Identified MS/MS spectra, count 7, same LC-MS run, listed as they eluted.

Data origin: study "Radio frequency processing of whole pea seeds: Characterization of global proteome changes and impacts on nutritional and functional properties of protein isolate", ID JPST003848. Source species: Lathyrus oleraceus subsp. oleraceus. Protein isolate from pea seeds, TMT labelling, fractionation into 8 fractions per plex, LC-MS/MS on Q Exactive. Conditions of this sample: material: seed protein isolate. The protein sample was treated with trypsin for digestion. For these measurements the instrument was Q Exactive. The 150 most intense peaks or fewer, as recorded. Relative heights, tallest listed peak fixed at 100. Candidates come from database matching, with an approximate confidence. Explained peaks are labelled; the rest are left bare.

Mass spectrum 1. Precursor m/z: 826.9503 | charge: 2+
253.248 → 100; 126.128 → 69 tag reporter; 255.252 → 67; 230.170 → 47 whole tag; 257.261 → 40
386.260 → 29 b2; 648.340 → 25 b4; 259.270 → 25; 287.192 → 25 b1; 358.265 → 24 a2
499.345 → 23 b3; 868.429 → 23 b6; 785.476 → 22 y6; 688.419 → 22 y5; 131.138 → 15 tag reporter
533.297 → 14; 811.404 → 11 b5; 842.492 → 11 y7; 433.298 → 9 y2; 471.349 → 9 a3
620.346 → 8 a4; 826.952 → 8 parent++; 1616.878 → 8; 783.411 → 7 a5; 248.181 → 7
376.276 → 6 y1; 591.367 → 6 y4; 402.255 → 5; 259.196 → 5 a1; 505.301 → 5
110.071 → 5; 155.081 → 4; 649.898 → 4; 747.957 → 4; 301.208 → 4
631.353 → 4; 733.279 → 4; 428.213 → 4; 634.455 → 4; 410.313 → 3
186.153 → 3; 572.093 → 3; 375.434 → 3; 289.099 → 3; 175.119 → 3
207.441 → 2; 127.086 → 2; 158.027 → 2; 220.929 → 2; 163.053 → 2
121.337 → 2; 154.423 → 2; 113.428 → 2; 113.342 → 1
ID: [+229.1629]-GVLC[+45.9877]YGPPGTGK[+229.1629]
Reliability: 0.90

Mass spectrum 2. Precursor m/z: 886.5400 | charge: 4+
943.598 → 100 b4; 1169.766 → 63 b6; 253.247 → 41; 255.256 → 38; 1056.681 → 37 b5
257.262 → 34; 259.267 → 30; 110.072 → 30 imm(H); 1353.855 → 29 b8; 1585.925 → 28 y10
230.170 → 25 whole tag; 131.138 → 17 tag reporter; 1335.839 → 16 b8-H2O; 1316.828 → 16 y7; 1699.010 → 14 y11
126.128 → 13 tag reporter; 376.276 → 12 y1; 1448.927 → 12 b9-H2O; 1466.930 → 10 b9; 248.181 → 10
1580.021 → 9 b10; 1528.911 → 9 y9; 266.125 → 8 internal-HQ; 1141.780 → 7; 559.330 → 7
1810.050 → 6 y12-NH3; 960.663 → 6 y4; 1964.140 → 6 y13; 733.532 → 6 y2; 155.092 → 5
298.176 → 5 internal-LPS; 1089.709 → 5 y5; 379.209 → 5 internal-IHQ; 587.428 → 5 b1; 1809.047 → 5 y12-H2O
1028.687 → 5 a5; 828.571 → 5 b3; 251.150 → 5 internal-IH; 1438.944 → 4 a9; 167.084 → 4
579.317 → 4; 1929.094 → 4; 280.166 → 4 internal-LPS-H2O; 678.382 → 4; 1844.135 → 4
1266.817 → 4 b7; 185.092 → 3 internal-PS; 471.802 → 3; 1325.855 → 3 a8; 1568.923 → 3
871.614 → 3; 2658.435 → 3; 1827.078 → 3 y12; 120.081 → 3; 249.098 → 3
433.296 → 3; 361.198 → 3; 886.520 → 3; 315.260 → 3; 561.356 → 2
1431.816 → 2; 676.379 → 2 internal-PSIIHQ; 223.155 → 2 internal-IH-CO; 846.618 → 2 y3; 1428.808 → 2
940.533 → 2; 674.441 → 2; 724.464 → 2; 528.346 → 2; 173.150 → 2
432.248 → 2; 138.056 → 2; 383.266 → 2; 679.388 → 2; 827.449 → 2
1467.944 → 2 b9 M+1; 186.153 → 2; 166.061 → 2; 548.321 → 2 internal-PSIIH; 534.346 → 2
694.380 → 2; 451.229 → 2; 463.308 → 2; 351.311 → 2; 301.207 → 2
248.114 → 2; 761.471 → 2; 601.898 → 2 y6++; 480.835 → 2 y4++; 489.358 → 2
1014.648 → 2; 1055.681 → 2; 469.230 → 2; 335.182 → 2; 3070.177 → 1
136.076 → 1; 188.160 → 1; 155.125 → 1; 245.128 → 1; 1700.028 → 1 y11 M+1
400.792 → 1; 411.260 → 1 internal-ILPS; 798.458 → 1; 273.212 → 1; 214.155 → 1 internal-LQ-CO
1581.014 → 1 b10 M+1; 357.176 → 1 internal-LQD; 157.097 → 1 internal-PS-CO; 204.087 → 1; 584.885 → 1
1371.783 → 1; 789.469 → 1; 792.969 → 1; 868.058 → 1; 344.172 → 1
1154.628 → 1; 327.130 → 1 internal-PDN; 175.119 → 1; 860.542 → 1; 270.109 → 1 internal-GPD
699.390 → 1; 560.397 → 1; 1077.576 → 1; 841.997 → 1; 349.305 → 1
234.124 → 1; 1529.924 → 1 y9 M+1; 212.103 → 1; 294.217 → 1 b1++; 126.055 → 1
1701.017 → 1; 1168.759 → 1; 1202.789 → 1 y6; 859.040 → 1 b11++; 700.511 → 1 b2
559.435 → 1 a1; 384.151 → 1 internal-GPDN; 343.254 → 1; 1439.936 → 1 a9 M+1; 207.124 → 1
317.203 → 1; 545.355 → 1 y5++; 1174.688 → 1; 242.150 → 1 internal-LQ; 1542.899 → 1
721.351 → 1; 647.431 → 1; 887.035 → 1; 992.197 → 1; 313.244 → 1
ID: [TMT6plex]-K[TMT6plex]LQDILPSIIHQLGPDNLENLK[TMT6plex]K[TMT6plex]
Reliability: 0.99
Error: -1.8 ppm | Intensity explained: 64% | Order not shown by the fragments: P15-D16

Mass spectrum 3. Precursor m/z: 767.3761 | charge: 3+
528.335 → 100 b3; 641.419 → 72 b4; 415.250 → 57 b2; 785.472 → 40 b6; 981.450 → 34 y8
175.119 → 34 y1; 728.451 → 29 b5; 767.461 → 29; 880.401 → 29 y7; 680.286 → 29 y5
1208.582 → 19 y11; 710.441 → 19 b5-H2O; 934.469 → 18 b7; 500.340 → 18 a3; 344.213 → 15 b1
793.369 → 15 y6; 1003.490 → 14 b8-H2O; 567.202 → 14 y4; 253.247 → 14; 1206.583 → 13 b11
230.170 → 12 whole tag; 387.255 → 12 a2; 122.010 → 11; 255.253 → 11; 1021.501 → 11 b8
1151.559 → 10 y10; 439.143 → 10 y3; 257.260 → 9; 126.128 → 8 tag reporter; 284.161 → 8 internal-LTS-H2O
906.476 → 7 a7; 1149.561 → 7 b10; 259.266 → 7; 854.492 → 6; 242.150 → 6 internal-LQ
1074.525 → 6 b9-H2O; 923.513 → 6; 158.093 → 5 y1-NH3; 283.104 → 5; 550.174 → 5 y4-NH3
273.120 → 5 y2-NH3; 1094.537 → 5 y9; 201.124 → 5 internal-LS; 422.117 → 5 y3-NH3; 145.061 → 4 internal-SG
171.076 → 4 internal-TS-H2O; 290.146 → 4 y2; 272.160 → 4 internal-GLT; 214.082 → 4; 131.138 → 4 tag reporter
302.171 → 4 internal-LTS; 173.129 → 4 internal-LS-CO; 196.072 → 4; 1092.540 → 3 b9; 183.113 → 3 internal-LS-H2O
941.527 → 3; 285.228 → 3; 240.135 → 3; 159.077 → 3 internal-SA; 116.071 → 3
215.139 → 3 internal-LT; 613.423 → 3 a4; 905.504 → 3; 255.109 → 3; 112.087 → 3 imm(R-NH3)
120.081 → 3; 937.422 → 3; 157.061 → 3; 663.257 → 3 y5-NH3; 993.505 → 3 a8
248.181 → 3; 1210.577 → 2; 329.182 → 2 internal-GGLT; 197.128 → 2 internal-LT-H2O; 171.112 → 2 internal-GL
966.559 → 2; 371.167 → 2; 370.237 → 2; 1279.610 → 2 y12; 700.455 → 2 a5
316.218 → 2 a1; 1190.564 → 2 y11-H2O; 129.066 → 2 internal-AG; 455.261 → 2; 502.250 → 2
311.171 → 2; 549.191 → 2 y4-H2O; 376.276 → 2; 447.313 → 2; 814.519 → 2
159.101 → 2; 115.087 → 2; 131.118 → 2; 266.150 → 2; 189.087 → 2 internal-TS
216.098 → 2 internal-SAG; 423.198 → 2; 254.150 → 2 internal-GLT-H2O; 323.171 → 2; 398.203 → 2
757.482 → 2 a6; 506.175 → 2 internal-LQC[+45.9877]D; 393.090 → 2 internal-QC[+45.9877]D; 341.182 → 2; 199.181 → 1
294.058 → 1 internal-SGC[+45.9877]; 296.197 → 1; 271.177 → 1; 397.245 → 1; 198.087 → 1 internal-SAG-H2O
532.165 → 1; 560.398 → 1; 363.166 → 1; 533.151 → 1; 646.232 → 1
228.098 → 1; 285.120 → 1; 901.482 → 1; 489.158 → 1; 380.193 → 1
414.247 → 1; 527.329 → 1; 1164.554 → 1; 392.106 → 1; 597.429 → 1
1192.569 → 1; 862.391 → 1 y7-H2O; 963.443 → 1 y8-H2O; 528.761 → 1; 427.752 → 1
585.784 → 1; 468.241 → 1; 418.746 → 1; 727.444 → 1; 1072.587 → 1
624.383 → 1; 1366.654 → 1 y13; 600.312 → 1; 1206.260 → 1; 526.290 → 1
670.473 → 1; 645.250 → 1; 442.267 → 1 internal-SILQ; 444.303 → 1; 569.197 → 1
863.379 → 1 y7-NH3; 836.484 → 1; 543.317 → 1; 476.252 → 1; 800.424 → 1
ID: [+229.1629]-NAILSGC[+45.9877]SAGGLTSILQC[+45.9877]DR
Reliability: 0.90

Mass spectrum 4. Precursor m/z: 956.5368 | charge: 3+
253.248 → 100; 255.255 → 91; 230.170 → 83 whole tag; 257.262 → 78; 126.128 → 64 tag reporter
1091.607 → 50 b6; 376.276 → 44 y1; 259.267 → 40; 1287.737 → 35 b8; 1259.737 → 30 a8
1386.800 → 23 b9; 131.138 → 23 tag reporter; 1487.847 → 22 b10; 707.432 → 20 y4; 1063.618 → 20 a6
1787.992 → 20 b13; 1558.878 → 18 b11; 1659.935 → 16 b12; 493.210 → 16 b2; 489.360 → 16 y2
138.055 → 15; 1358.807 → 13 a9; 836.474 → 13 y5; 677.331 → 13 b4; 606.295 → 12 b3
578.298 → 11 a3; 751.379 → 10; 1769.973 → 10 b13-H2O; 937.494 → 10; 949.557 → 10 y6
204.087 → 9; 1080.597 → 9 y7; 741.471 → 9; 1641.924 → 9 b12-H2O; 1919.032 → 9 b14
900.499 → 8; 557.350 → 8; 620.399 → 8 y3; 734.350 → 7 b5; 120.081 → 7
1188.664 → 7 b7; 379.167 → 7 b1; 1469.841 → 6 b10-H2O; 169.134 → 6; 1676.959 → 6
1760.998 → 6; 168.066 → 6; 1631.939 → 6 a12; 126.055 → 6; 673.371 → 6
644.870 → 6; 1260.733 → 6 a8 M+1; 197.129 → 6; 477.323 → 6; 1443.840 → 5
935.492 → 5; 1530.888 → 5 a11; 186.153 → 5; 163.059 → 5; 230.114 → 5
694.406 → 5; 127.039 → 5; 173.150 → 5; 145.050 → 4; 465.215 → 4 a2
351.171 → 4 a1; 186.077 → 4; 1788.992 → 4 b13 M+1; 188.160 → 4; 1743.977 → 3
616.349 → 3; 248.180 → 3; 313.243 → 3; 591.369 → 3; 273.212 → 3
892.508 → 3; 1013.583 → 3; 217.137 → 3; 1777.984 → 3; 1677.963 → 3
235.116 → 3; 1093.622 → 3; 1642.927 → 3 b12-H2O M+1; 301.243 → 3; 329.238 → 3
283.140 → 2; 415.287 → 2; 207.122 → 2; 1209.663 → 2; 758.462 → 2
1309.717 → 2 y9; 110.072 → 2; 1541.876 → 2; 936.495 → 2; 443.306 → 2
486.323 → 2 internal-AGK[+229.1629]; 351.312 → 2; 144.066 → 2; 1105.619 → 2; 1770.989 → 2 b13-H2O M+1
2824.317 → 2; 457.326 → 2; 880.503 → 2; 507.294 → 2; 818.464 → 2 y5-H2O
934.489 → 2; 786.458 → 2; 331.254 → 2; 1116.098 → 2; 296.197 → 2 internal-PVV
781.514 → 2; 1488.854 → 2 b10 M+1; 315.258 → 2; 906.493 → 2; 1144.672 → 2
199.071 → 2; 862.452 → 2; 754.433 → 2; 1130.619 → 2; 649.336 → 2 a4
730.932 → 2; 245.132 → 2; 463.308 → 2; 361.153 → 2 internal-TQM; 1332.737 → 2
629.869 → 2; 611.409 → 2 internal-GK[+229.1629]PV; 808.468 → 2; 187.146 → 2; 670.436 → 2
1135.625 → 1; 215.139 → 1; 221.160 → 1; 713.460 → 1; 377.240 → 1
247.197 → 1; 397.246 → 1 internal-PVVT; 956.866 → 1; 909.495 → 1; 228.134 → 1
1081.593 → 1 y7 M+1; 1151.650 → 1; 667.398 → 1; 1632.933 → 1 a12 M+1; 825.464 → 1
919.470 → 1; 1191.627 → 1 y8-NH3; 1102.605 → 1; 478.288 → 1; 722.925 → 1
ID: [+229.1629]-C[+45.9877]NLAGK[+229.1629]PVVTATQMLESMIK[+229.1629]
Reliability: 0.90
Organism: Pisum sativum

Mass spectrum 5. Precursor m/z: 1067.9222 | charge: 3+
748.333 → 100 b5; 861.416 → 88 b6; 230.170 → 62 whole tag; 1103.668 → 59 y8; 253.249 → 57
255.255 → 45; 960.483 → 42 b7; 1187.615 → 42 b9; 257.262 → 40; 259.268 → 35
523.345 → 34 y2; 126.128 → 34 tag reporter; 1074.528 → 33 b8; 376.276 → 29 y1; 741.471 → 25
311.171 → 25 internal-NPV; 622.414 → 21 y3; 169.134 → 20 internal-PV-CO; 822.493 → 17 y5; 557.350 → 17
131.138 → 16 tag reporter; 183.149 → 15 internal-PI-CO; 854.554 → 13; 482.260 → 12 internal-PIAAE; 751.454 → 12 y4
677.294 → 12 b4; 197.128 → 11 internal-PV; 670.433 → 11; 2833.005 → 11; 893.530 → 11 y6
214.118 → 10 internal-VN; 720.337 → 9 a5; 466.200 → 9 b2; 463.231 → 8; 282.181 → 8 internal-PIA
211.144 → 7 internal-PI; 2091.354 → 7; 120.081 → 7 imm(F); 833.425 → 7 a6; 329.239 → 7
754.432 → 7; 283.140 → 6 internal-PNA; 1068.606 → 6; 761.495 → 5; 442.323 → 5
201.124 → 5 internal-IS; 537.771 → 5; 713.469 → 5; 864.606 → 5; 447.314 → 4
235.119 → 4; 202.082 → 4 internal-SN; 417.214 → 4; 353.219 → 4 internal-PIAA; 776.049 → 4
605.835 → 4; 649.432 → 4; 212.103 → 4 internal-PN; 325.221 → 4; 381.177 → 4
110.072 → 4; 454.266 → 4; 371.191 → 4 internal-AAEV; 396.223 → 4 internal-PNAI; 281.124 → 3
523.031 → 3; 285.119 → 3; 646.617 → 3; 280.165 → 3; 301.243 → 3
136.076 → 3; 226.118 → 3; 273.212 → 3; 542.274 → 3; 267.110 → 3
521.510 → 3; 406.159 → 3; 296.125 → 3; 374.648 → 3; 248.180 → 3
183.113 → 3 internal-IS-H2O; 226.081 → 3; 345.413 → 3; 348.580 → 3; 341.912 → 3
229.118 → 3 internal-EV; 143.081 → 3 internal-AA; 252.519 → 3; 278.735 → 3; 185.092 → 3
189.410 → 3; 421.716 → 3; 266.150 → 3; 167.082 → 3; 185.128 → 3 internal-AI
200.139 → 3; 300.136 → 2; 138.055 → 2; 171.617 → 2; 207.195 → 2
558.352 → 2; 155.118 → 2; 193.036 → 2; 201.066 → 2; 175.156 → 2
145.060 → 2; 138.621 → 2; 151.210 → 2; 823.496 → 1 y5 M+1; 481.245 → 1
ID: [+229.1629]-SC[+45.9877]PNAIVNLISNPVNSTVPIAAEVFK[+229.1629]
Reliability: 0.90

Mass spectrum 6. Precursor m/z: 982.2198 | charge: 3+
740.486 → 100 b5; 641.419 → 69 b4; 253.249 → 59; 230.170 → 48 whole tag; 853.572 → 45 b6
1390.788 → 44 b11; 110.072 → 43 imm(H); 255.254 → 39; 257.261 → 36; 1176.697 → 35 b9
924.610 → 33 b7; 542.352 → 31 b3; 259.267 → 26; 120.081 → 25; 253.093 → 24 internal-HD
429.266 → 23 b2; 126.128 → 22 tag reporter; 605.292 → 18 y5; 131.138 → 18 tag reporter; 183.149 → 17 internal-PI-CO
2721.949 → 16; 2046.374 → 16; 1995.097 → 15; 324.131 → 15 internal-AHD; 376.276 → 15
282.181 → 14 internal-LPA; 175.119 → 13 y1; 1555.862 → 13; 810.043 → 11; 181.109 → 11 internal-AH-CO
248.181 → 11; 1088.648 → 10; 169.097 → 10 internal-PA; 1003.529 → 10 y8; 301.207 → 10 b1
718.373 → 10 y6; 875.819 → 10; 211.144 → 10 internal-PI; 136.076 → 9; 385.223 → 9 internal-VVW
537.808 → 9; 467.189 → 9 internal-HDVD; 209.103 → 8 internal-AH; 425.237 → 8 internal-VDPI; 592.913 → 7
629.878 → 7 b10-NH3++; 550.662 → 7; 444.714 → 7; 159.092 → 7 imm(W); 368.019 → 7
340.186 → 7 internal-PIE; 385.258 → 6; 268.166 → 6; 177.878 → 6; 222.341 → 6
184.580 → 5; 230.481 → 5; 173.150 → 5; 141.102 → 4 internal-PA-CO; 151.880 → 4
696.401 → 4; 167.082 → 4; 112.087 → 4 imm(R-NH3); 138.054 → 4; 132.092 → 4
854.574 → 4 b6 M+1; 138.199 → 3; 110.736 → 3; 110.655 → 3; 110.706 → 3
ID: [+229.1629]-AQLVVIAHDVDPIELVVWLPALC[+45.9877]R
Reliability: 0.90

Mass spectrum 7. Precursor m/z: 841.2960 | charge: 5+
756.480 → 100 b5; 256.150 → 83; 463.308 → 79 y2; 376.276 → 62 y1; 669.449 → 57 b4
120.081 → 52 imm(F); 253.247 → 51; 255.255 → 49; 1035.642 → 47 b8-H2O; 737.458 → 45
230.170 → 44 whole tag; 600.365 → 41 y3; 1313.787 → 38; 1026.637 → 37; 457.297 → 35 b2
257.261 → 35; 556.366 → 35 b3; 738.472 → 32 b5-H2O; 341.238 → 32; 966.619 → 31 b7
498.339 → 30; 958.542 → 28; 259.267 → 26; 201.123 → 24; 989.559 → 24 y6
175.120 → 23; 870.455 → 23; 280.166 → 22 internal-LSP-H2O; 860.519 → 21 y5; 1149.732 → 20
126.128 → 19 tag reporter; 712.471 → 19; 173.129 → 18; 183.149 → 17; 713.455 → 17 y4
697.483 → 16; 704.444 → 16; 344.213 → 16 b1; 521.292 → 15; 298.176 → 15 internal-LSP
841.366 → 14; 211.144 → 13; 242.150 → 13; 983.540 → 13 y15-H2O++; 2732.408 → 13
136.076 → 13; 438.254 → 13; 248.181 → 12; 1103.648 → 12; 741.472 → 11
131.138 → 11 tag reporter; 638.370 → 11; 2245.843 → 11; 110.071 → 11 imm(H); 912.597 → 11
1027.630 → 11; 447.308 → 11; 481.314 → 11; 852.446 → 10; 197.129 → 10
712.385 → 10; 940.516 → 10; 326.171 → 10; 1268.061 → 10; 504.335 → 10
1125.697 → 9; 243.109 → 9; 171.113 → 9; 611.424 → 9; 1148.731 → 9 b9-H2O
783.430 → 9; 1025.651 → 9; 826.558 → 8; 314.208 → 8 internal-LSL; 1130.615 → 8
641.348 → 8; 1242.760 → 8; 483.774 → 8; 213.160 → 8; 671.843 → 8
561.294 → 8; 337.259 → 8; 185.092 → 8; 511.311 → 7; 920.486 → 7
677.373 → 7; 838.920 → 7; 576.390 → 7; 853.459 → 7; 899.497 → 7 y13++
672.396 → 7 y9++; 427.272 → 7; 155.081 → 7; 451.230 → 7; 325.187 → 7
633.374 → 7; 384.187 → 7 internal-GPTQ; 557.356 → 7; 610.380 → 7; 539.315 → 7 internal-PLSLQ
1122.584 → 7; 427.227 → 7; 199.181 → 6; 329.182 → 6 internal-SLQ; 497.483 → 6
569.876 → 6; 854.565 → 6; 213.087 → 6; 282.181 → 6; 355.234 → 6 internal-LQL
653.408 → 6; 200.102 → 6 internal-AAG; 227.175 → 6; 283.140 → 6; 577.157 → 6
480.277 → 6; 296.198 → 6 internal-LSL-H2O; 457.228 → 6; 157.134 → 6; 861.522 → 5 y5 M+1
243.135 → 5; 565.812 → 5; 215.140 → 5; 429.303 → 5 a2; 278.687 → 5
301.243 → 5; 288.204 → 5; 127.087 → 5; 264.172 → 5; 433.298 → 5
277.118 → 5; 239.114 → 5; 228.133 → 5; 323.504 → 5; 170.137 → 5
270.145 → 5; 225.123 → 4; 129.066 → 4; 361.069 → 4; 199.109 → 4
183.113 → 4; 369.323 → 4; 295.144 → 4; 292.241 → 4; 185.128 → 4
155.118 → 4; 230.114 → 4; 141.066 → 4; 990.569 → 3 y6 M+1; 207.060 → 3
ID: [TMT6plex]-NIVLSPLSLQLVLSIIAAGSEGPTQQQLLEFLHSK[TMT6plex]
Reliability: 0.90
Error: +7.2 ppm | Intensity explained: 39% | Organism: Pisum sativum | Order not shown by the fragments: P6-L7, S8-G22, P23-Q26, Q27-L29
Another precursor seems to contribute: [TMT6plex]-LLLQLTNIGDSALDLQALPQGLASLLSK[TMT6plex] (4+, m/z 841.76): 576.390 y3; 697.483 b4; 1025.651 b7; 1242.760 y10